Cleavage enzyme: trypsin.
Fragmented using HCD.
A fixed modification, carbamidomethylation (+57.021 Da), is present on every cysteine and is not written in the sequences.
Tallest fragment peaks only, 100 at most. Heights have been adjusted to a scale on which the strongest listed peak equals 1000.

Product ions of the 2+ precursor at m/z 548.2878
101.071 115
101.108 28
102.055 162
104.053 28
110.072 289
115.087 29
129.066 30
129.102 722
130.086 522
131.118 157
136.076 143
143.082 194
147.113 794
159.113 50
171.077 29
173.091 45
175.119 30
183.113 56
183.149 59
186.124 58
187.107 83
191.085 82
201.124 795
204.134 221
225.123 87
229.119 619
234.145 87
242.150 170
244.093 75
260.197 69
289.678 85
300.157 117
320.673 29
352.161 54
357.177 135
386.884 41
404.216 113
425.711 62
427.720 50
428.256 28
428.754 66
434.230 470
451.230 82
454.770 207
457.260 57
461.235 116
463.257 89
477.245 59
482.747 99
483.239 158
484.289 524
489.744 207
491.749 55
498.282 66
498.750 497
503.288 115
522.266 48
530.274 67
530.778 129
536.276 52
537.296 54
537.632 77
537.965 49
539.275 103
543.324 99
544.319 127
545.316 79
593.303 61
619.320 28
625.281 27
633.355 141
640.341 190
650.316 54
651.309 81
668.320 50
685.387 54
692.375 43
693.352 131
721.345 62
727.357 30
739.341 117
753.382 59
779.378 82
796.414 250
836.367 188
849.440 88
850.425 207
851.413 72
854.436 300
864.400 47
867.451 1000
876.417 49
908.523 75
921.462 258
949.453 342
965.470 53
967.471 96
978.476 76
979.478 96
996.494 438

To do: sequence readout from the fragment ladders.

Converting the precursor at m/z 548.2878 (2+) to neutral mass gives 1094.561 Da.

The y-ion series, read from the C-terminus, with a start of 19.018 (water plus a proton):
y1 147.113: +128.095 = K
y2 260.197: +113.084 = L/I
y4 477.245: +217.048 = perhaps C(+57.02) + G (order unknown)
y5 633.355: +156.110 = R
y6 796.414: +163.059 = Y
y7 867.451: +71.037 = A
y8 996.494: +129.043 = E
Gap between the last y ion and the whole peptide (MH+): 99.07 = V

Here is the b series, read from the N-terminus and starting from a proton (1.007):
b2 229.119: +228.112 = perhaps D + L/I, or E + V, or M + P (order unknown)
b3 300.157: +71.038 = A
b5 619.320: +319.163 = perhaps R + Y (order unknown)
b7 836.367: +217.047 = perhaps C(+57.02) + G (order unknown)
b8 949.453: +113.086 = L/I
From the final b ion to the whole peptide (MH+ minus water): 128.10 = K

Putting the steps together: VEAYR[217.047 Da]LK. This is not a full sequence. Mass does not tell L from I, so L stands for either.

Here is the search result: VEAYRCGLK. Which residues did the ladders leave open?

217.047: C[Carbamidomethyl]G, 217.052 by calculation
Total: 1094.554 Da calculated, 1094.561 Da from the precursor.

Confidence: 90%
Labelled peaks: 147.113 y1 | 260.197 y2 | 477.245 y4 | 633.355 y5 | 796.414 y6 | 867.451 y7 | 434.230 y7++ | 996.494 y8 | 498.750 y8++ | 229.119 b2 | 300.157 b3 | 619.320 b5 | 836.367 b7 | 949.453 b8 | 129.102 y1-H2O | 130.086 y1-NH3 | 850.425 y7-NH3 | 425.711 y7-NH3++ | 978.476 y8-H2O | 489.744 y8-H2O++ | 201.124 a2 | 921.462 a8 | 539.275 parent-H2O++ | 101.108 K immonium | 102.055 E immonium | 136.076 Y immonium